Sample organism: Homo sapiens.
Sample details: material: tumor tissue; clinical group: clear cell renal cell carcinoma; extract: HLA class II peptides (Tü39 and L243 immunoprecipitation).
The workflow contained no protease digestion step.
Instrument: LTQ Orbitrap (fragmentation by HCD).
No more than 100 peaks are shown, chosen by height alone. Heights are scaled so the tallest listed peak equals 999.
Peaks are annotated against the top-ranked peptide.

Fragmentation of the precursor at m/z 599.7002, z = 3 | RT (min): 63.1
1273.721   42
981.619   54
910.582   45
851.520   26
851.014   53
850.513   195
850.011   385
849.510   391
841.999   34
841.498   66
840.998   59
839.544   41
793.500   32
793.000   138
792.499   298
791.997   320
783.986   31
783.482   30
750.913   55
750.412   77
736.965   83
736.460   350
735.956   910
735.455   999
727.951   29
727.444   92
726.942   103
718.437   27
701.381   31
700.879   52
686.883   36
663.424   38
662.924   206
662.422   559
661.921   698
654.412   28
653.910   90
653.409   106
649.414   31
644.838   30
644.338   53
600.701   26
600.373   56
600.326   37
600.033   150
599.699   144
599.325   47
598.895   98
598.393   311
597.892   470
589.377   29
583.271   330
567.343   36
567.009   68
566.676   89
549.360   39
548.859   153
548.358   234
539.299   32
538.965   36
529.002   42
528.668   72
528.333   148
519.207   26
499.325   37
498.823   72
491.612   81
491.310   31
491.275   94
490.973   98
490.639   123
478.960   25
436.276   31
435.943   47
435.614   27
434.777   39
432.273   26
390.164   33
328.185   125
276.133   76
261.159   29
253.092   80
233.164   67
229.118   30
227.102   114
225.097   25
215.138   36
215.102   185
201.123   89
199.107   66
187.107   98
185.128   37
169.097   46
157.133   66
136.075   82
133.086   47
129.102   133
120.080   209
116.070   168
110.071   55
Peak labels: 735.455 -> y13++, 735.956 -> y13++ isotope, 661.921 -> y12++, 662.422 -> y12++ isotope, 597.892 -> y11++, 849.510 -> y15++, 850.011 -> y15++ isotope, 736.460 -> y13++ 2nd isotope, 791.997 -> y14++, 598.393 -> y11++ isotope, 792.499 -> y14++ isotope, 548.358 -> y10++, 120.080 -> immonium F, 662.924 -> y12++ 2nd isotope, 850.513 -> y15++ 2nd isotope, 215.102 -> b2, 548.859 -> y10++ isotope, 600.033 -> p+++ isotope, 528.333 -> y14+++, 599.699 -> p+++, 793.000 -> y14++ 2nd isotope, 328.185 -> b3, 490.639 -> y13+++, 653.409 -> y12-NH3++, 726.942 -> y13-NH3++, 490.973 -> y13+++ isotope, 187.107 -> a2, 598.895 -> y11++ 2nd isotope, 727.444 -> y13-NH3++ isotope, 653.910 -> y12-NH3++ isotope, 566.676 -> y15+++, 201.123 -> internal-DI-CO, 736.965 -> y13++ 3rd isotope, 276.133 -> internal-FQ, 498.823 -> y9++, 528.668 -> y14+++ isotope, 567.009 -> y15+++ isotope, 233.164 -> internal-IF-CO, 157.133 -> internal-AL-CO, 841.498 -> y15-NH3++ isotope, 840.998 -> y15-NH3++, 600.373 -> p+++ 2nd isotope, 851.014 -> y15++ 3rd isotope, 529.002 -> y14+++ 2nd isotope, 549.360 -> y10++ 2nd isotope, 434.777 -> y8++, 663.424 -> y12++ 3rd isotope, 499.325 -> y9++ isotope, 185.128 -> internal-AL, 567.343 -> y15+++ 2nd isotope, 841.999 -> y15-NH3++ 2nd isotope, 793.500 -> y14++ 3rd isotope, 783.986 -> y14-NH3++ isotope, 491.310 -> y13+++ 2nd isotope, 229.118 -> internal-DI, 783.482 -> y14-NH3++, 589.377 -> y11-NH3++, 727.951 -> y13-NH3++ 2nd isotope, 261.159 -> internal-IF, 654.412 -> y12-NH3++ 2nd isotope
Best hit: VDIFQVVKALRKARPG
Certainty: confident
Error: +0.2 ppm | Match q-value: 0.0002 | Protein match: Receptor-type tyrosine-protein phosphatase C (PTPRC, P08575) | Protein's organism: Homo sapiens